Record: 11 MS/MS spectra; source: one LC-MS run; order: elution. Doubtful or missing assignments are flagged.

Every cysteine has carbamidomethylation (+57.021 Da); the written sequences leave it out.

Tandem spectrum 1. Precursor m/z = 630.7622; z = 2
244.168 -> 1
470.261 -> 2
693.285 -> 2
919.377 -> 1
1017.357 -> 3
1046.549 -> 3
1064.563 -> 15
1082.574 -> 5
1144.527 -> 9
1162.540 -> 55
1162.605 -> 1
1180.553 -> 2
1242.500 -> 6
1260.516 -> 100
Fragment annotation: y2 (244.168), y4 (470.261), b8 (1017.357), b6-98 (693.285), b8-98 (919.377), prec (1260.516)
Assignment: RGS(+79.97)RSS(+79.97)PEPK
Certainty: 0.30
Next best: RGSRS(+79.97)S(+79.97)PEPK (0.25); RGS(+79.97)RS(+79.97)SPEPK (0.05)
The peaks do not settle the modification site.

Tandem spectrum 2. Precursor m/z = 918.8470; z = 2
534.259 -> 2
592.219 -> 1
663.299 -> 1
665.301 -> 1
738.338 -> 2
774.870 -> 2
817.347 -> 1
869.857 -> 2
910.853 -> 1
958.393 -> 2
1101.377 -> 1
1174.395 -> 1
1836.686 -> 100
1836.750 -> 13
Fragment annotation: y9 (1174.395), b4 (534.259), b5 (663.299), b7-17 (817.347), prec-98^2 (869.857), prec (1836.686)
Assignment: KFEEEGNPY(+79.97)Y(+79.97)SSAR
Certainty: 0.20
Next best: KFEEEGNPY(+79.97)YS(+79.97)SAR (0.10); KFEEEGNPY(+79.97)YSS(+79.97)AR (0.10); KFEEEGNPYY(+79.97)SS(+79.97)AR (0.10)
The peaks do not settle the modification site.

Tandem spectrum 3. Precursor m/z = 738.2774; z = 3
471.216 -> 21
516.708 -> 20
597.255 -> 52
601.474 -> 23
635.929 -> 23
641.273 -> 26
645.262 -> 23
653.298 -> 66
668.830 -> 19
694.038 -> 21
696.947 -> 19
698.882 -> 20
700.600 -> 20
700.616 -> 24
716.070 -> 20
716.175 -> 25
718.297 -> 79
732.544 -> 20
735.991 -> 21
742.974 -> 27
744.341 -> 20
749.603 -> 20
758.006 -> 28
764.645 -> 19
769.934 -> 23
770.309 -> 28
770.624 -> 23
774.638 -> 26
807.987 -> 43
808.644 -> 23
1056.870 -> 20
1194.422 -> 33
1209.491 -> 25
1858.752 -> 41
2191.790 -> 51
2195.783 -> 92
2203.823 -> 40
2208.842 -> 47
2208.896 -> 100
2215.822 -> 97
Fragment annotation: y5 (653.298), b8 (1194.422)
Assignment: NY(+79.97)EYCRLDGQT(+79.97)PHDER
Certainty: 0.45
Next best: NYEY(+79.97)CRLDGQT(+79.97)PHDER (0.10)
The peaks do not settle the modification site.

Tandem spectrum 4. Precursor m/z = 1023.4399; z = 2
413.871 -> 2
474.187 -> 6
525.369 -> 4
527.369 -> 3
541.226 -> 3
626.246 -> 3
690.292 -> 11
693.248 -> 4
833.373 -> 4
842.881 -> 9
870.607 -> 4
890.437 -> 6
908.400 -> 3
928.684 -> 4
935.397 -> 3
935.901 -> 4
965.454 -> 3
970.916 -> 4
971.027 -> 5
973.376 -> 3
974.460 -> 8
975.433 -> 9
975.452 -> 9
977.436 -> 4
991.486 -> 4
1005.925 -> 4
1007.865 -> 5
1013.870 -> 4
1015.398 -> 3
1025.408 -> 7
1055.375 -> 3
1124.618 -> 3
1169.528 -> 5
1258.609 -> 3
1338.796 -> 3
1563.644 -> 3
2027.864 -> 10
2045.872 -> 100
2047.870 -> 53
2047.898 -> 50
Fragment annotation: y7 (690.292), b8 (890.437), b9 (991.486), b17^2 (935.397), b18^2 (970.916), y5-18 (474.187), b12-98 (1258.609), prec (2045.872), b17^2 M+1 (935.901)
Assignment: KPVTVS(+79.97)PTTPTS(+79.97)PTEGEAS
Certainty: 0.55
Next best: KPVTVS(+79.97)PTTPT(+79.97)SPTEGEAS (0.15); KPVT(+79.97)VSPTTPTS(+79.97)PTEGEAS (0.05)
The peaks do not settle the modification site.

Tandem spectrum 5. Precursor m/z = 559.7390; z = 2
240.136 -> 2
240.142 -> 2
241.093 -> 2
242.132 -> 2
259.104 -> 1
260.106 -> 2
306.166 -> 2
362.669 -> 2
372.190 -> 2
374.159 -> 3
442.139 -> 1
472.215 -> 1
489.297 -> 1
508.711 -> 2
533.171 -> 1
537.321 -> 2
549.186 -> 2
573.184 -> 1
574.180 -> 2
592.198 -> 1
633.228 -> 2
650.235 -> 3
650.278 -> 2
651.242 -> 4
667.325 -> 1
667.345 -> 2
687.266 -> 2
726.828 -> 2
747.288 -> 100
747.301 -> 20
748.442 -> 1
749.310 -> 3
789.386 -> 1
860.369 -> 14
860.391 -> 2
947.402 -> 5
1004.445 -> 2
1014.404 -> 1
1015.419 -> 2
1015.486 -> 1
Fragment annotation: y3 (549.186), y4 (650.235), y5 (747.288), y6 (860.369), y7 (947.402), b3 (259.104), b4 (372.190), b3-18 (241.093), internal PTY(+79.97) (442.139)
Assignment: NGSIPTY(+79.97)MR
Certainty: 0.99
Molecular formula: C44H72N13O17PS
Calculated mass: 1117.4627 Da
Intensity explained: 63%

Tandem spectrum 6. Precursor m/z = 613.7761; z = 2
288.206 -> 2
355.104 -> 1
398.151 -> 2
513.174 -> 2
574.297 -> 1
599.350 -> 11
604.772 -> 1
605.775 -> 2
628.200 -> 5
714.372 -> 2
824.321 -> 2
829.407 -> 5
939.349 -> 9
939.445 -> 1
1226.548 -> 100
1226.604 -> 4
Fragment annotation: y2 (288.206), b9 (939.349), prec-18^2 (604.772), prec (1226.548)
Assignment: DSPTLS(+79.97)NSGIR
Certainty: 0.25
Next best: DS(+79.97)PTLSNSGIR (0.15); DSPT(+79.97)LSNSGIR (0.10); DSPTLSNS(+79.97)GIR (0.10)
The peaks do not settle the modification site.

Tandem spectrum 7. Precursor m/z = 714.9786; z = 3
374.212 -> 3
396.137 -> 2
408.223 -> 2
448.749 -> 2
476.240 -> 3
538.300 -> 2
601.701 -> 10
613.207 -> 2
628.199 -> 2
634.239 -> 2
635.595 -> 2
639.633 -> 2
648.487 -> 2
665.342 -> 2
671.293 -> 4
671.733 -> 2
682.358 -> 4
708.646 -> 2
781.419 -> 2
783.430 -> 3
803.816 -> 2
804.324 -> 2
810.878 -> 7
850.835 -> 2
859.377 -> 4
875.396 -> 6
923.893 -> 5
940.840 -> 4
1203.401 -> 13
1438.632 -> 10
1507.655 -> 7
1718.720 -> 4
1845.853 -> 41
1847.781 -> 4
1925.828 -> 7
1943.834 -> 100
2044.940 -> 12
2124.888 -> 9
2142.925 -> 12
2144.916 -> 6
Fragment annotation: y9^2 (448.749), y12^2 (671.293), y13 (1438.632), y15 (1718.720), y17^2 (923.893), y18 (1943.834), b7 (538.300), y14-98 (1507.655), y15-98^2 (810.878), y18-98 (1845.853), y18-18 (1925.828), prec (2142.925)
Assignment: AGAPGALS(+79.97)PSY(+79.97)DGGLHGLQSK
Certainty: 0.80

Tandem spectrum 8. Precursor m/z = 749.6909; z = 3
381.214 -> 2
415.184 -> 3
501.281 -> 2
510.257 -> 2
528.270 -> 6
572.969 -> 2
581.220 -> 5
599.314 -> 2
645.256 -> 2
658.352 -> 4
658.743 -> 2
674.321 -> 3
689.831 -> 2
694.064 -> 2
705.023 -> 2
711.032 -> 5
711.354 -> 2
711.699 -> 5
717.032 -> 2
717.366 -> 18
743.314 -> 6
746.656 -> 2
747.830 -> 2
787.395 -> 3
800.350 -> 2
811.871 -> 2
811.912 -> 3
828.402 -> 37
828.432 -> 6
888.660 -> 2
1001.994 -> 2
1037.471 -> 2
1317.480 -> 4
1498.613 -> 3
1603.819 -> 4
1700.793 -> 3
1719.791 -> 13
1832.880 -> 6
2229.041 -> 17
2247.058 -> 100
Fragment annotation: y5 (658.352), y6 (787.395), y13^2 (747.830), y14^2 (811.871), y15 (1719.791), y16 (1832.880), y18^2 (1001.994), b4 (415.184), b5 (528.270), b5-18 (510.257), prec-98^3 (717.032), prec (2247.058)
Assignment: EDGLLPKPLS(+79.97)SGGEEEEKPR
Certainty: 0.50
Next best: EDGLLPKPLSS(+79.97)GGEEEEKPR (0.40)
The peaks do not settle the modification site.

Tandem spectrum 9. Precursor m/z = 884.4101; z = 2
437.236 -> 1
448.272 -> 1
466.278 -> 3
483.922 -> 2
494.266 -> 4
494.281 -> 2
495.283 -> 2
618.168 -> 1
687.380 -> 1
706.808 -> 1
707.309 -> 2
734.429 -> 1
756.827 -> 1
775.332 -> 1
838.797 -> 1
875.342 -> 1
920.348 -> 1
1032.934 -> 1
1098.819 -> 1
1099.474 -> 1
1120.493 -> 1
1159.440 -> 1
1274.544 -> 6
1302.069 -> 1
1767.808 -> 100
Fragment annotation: y6 (920.348), y8 (1120.493), y10 (1274.544), y12^2 (756.827), b5 (494.266), a5 (466.278), prec (1767.808)
Assignment: ALATHPGISFY(+79.97)EEPR
Certainty: 0.85
Molecular formula: C77H115N20O26P
Calculated mass: 1766.8029 Da
Intensity explained: 83%

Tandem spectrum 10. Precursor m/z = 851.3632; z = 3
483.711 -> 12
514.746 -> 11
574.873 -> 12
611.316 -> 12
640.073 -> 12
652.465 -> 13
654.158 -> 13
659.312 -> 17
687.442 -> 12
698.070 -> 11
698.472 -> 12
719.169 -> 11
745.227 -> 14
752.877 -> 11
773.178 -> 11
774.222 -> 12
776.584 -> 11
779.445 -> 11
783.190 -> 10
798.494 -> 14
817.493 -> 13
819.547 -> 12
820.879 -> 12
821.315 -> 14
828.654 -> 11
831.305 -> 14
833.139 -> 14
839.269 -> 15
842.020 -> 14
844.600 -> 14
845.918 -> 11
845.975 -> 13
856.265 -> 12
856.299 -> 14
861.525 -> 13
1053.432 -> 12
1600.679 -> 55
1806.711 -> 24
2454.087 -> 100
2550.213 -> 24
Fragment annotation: b12-98^2 (659.312)
Assignment: DIQRPDSEHGLS(+79.97)PDSENFDWK
Certainty: 0.50
Next best: DIQRPDS(+79.97)EHGLSPDSENFDWK (0.10)
The peaks do not settle the modification site.

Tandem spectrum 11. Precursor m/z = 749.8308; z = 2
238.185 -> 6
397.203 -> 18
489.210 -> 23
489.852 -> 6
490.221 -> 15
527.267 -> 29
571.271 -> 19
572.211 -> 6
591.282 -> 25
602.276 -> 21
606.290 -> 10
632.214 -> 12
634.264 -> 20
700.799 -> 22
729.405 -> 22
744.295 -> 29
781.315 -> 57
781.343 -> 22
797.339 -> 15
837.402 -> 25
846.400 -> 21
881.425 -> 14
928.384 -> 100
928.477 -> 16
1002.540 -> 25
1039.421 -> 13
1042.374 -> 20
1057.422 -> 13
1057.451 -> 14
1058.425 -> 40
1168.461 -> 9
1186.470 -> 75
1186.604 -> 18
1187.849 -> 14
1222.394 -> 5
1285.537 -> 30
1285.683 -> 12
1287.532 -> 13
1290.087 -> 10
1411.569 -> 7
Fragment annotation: y3 (489.210), y5 (781.315), y6 (928.384), y7 (1057.422), y8 (1186.470), y9 (1285.537), b5 (571.271), y7-18 (1039.421), y8-18 (1168.461), y9-18^2 (634.264)
Assignment: VNVEEFYEVY(+79.97)K
Certainty: 0.90
Next best: VNVEEFY(+79.97)EVYK (0.10)
The peaks do not settle the modification site.
Molecular formula: C67H96N13O24P
Calculated mass: 1497.6429 Da
Intensity explained: 41%

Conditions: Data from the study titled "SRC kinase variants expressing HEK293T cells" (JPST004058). Species of origin: Homo sapiens. The sample: strain: HEK293T; material: cell lysate; extract: TiO2 phosphopeptide enrichment. Proteolysis: trypsin.